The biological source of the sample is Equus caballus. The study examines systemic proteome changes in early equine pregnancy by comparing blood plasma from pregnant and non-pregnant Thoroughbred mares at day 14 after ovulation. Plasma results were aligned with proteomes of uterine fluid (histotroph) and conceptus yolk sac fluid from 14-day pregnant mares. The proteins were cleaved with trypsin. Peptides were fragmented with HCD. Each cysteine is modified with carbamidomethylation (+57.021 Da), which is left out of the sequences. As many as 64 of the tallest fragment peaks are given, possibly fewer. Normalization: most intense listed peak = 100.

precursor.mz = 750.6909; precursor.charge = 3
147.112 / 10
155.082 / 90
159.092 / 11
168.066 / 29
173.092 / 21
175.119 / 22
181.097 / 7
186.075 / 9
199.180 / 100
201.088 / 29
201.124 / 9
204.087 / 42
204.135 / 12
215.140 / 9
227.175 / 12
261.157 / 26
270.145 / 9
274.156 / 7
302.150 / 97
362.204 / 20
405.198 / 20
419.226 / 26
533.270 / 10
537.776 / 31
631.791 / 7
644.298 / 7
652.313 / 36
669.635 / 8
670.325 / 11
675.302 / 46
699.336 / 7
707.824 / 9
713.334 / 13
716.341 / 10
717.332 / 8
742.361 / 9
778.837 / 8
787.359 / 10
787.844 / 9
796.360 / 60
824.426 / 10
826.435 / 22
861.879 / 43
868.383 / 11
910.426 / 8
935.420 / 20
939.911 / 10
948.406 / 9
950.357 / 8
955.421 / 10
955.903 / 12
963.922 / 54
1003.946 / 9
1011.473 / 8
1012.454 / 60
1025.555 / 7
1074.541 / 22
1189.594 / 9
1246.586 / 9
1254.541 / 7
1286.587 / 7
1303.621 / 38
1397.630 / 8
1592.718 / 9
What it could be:
1) IIPGFMCQGGDFTRHNGTGGK (confident)
Monoisotopic mass: 2249.0470 Da
Precursor mass error: +1.7 ppm
Cleavages seen: 17 of 20
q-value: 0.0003
Protein: Peptidyl-prolyl cis-trans isomerase (PPIA, F6X6A6)
Location: 56-76
Species: Equus caballus
Measured neutral mass: 2249.051 Da
Residues whose order the peaks leave open: G10-D11, F12-T13
Matched peaks:
199.180  a2
302.150  int(PGF)
155.082  int(PG)
796.360  y15++
1012.454  y19++
963.922  y18++
675.302  y19+++
861.879  y16++
1303.621  y13
652.313  y13++
537.776  y10++
261.157  y3
419.226  y5
826.435  y8
1074.541  y10
173.092  y4-NH3++
362.204  y4
935.420  y17++
227.175  b2
204.135  y2
670.325  y7
716.341  y14++
955.421  y18-NH3++
147.112  y1
533.270  y6
787.359  y15-H2O++
787.844  y15-NH3++
707.824  y14-NH3++
1246.586  y12
1003.946  y19-NH3++
1286.587  y13-NH3